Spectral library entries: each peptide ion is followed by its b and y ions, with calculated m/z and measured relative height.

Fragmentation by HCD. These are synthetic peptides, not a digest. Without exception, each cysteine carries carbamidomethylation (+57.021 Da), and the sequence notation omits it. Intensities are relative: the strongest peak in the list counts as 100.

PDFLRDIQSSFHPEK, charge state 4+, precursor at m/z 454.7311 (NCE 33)
147.113	22	y1
187.108	5	y3 2+
213.087	24	b2
255.637	9	y4 2+
276.155	15	y2
329.171	4	y5 2+
360.155	5	b3
372.687	26	y6 2+
373.208	100	y3
416.203	3	y7 2+
429.229	5	b7 2+
493.259	16	b8 2+
510.267	13	y4
514.256	2	b13 3+
535.279	2	y13 3+
536.775	5	y9 2+
657.336	8	y5
672.339	4	y11 2+
728.881	12	y12 2+
744.367	19	y6
831.400	25	y7
857.452	8	b7
959.458	3	y8
985.510	4	b8
1072.542	2	y9
1159.574	6	b10
1306.643	2	b11

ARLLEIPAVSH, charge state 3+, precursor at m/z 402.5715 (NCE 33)
156.077	46	y1
228.146	5	b2
243.109	37	y2
255.637	28	y5 2+
341.230	6	b3
342.177	11	y3
413.214	17	y4
454.314	17	b4
510.267	22	y5
583.356	100	b5
696.440	7	b6

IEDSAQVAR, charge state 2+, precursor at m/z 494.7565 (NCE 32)
175.119	5	y1
243.134	26	b2
246.156	6	y2
345.224	6	y3
358.161	5	b3
473.283	9	y4
544.320	10	y5
631.352	28	y6
746.379	100	y7
875.422	46	y8

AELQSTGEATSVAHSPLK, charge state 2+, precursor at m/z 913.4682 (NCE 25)
201.087	18	b2
314.171	18	b3
357.250	23	y3
442.230	18	b4
444.282	36	y4
581.341	11	y5
652.378	20	y6
692.857	15	y14 2+
756.886	36	y15 2+
813.428	100	y16 2+
816.373	12	b8
838.478	17	y8
877.950	11	y17 2+
887.411	17	b9
939.526	29	y9
1010.563	54	y10
1139.605	18	y11
1196.627	94	y12
1297.675	43	y13
1382.655	26	b14
1384.707	84	y14

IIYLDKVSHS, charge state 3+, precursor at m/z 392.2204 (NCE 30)
106.050	25	y1
227.175	22	b2
243.109	48	y2
279.156	8	y5 2+
330.141	70	y3
336.669	18	y6 2+
390.239	8	b3
393.211	48	y7 2+
429.209	35	y4
474.743	95	y8 2+
531.285	22	y9 2+
557.304	35	y5
672.331	100	y6
785.415	83	y7
948.479	20	y8

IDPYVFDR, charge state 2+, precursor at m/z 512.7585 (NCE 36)
175.119	48	y1
229.118	15	b2
290.146	5	y2
398.703	24	y6 2+
437.214	40	y3
536.283	97	y4
699.346	100	y5
796.399	84	y6
911.426	6	y7

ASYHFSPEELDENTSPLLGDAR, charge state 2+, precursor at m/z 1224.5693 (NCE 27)
246.156	83	y2
418.204	17	y4
459.199	50	b4
606.267	83	b5
693.299	100	b6
741.425	33	y7
828.457	17	y8
1048.437	17	b9
1064.003	67	y19 2+
1145.535	17	y20 2+
1172.591	33	y11
1276.548	17	b11
1287.618	17	y12
1755.840	33	y16
1842.872	33	y17

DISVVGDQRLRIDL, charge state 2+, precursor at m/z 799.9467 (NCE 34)
132.102	7	y1
229.118	34	b2
316.150	32	b3
415.219	7	b4
457.283	100	y7 2+
514.287	7	b5
514.796	5	y8 2+
516.314	6	y4
542.293	10	b10 2+
620.344	14	b11 2+
676.886	26	b12 2+
685.891	51	y12 2+
734.399	65	b13 2+
742.433	78	y13 2+
913.558	7	y7

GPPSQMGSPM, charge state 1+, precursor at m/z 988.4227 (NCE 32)
155.081	81	b2
247.111	72	y2
252.134	25	b3
339.166	30	b4
467.225	80	b5
598.265	73	b6
655.287	46	b7
742.319	100	b8
931.401	30	y9